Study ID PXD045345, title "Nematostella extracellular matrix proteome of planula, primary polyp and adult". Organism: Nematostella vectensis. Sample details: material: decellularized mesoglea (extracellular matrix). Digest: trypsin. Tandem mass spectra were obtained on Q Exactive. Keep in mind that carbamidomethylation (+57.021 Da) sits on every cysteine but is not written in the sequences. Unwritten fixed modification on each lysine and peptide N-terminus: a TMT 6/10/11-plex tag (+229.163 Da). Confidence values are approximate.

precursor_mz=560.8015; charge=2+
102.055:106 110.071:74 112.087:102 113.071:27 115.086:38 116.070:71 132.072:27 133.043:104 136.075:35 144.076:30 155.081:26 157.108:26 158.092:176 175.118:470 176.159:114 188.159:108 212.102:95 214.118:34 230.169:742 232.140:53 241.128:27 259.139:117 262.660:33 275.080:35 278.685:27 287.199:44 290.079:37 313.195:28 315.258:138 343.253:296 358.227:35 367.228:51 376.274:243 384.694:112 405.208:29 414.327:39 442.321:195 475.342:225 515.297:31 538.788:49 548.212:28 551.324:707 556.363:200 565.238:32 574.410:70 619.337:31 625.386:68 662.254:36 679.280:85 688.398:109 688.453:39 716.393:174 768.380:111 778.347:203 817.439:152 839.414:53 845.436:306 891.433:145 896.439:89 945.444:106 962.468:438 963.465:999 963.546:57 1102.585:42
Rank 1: LVNCETR
How sure: 0.99
Mods: only the fixed ones
Calculated mass: 1119.5909 Da
Share of listed intensity explained: 45%
Bonds covered: 6 of 6
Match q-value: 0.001
Fragment matches: 102.055: imm(E), 112.087: imm(R-NH3), 133.043: imm(C(cam)), 157.108: y1-H2O, 158.092: y1-NH3, 175.118: y1, 230.169: tag ion, 259.139: y2-NH3, 315.258: a1, 343.253: b1, 405.208: y3, 414.327: a2, 442.321: b2, 548.212: y4-NH3, 556.363: b3, 565.238: y4, 662.254: y5-NH3, 679.280: y5, 688.398: a4, 716.393: b4, 778.347: y6, 817.439: a5, 845.436: b5